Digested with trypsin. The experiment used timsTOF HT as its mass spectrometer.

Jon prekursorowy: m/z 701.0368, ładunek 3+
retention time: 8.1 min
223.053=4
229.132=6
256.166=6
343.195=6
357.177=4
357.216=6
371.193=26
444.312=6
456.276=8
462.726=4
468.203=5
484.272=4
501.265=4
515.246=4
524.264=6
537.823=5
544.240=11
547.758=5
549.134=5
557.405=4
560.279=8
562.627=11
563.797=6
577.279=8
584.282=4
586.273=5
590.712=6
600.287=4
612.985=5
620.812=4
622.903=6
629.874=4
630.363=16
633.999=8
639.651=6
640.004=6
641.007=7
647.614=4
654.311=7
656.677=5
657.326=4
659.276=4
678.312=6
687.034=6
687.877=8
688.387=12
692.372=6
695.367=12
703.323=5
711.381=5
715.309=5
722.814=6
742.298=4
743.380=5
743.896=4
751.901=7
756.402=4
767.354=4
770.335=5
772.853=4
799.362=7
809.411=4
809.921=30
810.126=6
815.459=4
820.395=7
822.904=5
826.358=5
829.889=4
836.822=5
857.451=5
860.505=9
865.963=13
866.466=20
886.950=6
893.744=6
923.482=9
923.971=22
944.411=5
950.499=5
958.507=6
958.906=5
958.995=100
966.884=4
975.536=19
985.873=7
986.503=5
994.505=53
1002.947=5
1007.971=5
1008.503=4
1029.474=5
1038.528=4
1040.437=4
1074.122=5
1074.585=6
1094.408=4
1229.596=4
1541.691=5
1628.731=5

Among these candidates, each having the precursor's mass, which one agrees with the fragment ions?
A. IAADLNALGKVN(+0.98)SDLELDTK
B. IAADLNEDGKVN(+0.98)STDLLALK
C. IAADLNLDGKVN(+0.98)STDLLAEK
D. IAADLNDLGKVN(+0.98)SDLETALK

B, IAADLNEDGKVN(+0.98)STDLLALK. b and y ion matches: 9 for A, 17 for B, 9 for C and 8 for D.

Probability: 95%
Ions assigned: [(444.31, "y4"), (557.41, "y5"), (860.51, "y8"), (975.54, "y9"), (1074.59, "y10"), (630.36, "y12(2+)"), (687.88, "y13(2+)"), (809.41, "y15(2+)"), (865.96, "y16(2+)"), (923.48, "y17(2+)"), (959.00, "y18(2+)"), (994.51, "y19(2+)"), (256.17, "b3"), (371.19, "b4"), (484.27, "b5"), (563.80, "b11(2+)"), (772.85, "b15(2+)"), (958.51, "y9-17"), (743.38, "y14-18(2+)"), (743.90, "y14-17(2+)"), (857.45, "y16-17(2+)"), (950.50, "y18-17(2+)"), (820.40, "b16-18(2+)"), (343.20, "a4"), (695.37, "precursor-17(3+)"), (357.18, "int(LNE)"), (866.47, "y16(2+) 13C")]